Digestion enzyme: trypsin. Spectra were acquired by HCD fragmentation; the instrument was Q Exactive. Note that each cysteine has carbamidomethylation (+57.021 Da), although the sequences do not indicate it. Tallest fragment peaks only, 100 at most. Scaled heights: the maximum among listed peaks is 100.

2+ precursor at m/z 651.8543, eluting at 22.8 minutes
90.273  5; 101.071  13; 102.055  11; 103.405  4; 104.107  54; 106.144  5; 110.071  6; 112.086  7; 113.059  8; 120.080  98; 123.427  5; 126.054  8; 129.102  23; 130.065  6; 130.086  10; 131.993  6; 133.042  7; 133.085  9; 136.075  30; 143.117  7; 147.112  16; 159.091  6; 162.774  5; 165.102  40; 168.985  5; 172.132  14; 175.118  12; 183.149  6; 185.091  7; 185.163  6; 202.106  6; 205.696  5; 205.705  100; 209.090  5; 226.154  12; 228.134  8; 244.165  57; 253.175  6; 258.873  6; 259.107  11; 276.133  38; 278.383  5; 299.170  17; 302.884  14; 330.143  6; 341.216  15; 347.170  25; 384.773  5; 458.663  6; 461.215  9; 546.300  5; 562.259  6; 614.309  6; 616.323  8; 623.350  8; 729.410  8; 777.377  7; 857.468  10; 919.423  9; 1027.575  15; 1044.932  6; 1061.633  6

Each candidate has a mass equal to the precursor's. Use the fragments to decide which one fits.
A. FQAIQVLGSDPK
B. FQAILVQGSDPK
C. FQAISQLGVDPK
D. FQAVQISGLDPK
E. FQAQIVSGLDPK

FQAVQISGLDPK, listed as D.

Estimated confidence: very high
Assignments: immonium F = 120.080, y2 = 244.165, b2 = 276.133, b3 = 347.170, y1-H2O = 129.102, int. QAV = 299.170, y1 = 147.112, int. VQI = 341.216, y10 = 1027.575, immonium Q = 101.071, y2-H2O = 226.154, b2-NH3 = 259.107, y8 = 857.468, y1-NH3 = 130.086, y7 = 729.410, y6 = 616.323, b3-NH3 = 330.143